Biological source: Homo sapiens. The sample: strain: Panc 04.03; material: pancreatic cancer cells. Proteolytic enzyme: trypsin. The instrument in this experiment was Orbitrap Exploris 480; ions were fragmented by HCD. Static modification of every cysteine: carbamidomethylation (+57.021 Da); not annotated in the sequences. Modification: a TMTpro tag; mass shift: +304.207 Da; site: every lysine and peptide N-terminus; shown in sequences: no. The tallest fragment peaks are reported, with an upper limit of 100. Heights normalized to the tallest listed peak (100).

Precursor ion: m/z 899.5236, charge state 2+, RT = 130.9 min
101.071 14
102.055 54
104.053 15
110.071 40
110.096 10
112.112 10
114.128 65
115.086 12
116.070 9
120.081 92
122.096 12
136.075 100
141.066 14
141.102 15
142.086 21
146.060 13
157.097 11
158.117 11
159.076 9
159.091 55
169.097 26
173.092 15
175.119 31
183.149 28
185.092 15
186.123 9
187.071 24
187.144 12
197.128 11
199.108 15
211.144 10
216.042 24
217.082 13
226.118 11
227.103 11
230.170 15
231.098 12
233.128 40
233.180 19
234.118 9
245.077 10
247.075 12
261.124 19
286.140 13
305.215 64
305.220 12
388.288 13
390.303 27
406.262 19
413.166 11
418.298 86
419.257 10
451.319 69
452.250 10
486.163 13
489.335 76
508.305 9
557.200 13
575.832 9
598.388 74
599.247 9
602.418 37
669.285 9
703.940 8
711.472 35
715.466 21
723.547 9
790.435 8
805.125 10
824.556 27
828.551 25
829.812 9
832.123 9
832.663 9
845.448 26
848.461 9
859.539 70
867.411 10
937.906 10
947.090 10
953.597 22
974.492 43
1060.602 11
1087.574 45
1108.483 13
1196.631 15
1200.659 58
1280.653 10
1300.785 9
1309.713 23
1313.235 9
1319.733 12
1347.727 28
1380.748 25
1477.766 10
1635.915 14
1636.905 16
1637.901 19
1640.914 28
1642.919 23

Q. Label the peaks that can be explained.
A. y1 +K = 451.319 | y2 +F = 598.388 | y3 +L = 711.472 | y4 +L = 824.556 | y5 +E = 953.597 | y6 +Y(+79.97) = 1196.631 | y7 +I = 1309.713 | y8 +A = 1380.748 | b1 +I = 418.298 | b2 +A = 489.335 | b3 +I = 602.418 | b4 +Y(+79.97) = 845.448 | b5 +E = 974.492 | b6 +L = 1087.574 | b7 +L = 1200.659 | b8 +F = 1347.727 | a1 = 390.303 | a8 = 1319.733 | int(IY(+79.97)E) = 486.163 | int(AIY(+79.97)E) = 557.200 | int(IY(+79.97)EL) = 599.247 | immonium E = 102.055 | immonium F = 120.081 | immonium Y = 136.075 | immonium Y(ph) = 216.042 | whole tag = 305.215

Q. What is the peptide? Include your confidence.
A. IAIY(+79.97)ELLFK
Chance of being right: 0.99
Not ruled out: none

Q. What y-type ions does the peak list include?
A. y1, y2, y3, y4, y5, y6, y7 and y8.

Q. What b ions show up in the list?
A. b1, b2, b3, b4, b5, b6, b7 and b8.

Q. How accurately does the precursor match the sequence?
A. Taking 899.5242 as the calculated m/z, the error equals -0.7 ppm.